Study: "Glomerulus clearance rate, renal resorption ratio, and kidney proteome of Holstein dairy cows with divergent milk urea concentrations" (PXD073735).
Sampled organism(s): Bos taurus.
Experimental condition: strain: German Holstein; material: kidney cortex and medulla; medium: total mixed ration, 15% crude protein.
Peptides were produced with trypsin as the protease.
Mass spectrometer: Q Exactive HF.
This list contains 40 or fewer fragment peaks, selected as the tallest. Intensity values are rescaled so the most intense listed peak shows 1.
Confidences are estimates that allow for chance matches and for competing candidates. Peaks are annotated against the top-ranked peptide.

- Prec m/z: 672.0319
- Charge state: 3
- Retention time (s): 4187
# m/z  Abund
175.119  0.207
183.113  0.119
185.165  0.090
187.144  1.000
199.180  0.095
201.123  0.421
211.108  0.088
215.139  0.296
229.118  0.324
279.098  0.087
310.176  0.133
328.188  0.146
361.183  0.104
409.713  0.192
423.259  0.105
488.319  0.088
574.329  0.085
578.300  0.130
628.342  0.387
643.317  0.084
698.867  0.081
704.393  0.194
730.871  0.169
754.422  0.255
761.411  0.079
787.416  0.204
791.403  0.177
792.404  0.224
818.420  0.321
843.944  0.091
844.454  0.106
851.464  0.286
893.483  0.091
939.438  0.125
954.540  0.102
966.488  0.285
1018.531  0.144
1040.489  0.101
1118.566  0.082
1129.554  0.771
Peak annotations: 175.119 y1 +R; 574.329 y5; 361.183 y6++ +M[+15.9949]; 818.420 y7 +P; 409.713 y7++; 1018.531 y9 +SL; 578.300 y10++ +H; 730.871 y13++ +FSA; 787.416 y14++ +L; 843.944 y15++ +I; 893.483 y16++ +V; 229.118 b2 +EV; 328.188 b3 +V; 754.422 y7-CH4SO; 954.540 y9-CH4SO; 698.867 y13-CH4SO++; 211.108 b2-H2O; 310.176 b3-H2O; 423.259 b4-H2O; 201.123 a2
Peptide call: EVVILFSAHSLPM[+15.9949]SVVNR
Confidence: confident, 99%
Formula: C90H148N24O26S
Calculated mass: 2013.0717 Da
Error: +1.1 ppm
Intensity explained: 42%
Backbone bonds with an ion: 10 of 17
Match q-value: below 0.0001
Probable second peptide in the scan: TIYDFTDTVIR, 2+, precursor 672.34. Ions: 215.139 b2; 488.319 y4; 704.393 y6; 851.464 y7; 966.488 y8; 1129.554 y9